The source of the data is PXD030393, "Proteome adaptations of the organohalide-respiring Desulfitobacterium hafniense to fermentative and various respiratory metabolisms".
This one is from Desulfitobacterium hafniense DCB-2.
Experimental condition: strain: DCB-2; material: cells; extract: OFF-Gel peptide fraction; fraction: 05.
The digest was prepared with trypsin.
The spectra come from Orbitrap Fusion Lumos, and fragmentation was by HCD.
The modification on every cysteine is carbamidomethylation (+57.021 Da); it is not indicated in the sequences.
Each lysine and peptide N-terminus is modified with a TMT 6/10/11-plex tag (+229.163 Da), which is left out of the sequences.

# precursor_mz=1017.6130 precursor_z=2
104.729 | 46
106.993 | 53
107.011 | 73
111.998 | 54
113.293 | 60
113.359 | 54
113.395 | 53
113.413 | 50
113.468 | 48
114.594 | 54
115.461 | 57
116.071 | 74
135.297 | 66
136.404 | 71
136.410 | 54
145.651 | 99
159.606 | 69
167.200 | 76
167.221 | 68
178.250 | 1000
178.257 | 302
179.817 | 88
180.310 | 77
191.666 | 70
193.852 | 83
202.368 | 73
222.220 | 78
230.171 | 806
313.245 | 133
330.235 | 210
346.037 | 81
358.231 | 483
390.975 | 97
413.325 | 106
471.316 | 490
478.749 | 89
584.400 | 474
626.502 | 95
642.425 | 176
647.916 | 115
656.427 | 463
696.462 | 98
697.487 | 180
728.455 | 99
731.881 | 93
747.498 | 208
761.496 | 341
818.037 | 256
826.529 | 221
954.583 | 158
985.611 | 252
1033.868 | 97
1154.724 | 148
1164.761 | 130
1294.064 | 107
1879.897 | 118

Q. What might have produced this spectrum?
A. QLLIEQKPLLM[+15.9949]AY (prob. 99%)

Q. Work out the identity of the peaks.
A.
m/z 230.171: tag ion
m/z 330.235: a1
m/z 358.231: b1
m/z 471.316: b2
m/z 584.400: b3
m/z 647.916: b7-NH3²⁺
m/z 656.427: b7²⁺
m/z 696.462: int(QKPL)
m/z 697.487: b4
m/z 728.455: int(IEQK)
m/z 761.496: b9²⁺
m/z 818.037: b10²⁺
m/z 826.529: b5
m/z 954.583: b6
m/z 985.611: precursor-CH4SO²⁺

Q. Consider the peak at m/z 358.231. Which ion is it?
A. At m/z 358.231 the ion is b1, which denotes the first residue (Q), charge 1+.

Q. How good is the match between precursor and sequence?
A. Theoretical m/z 1017.6073; mass error +5.6 ppm.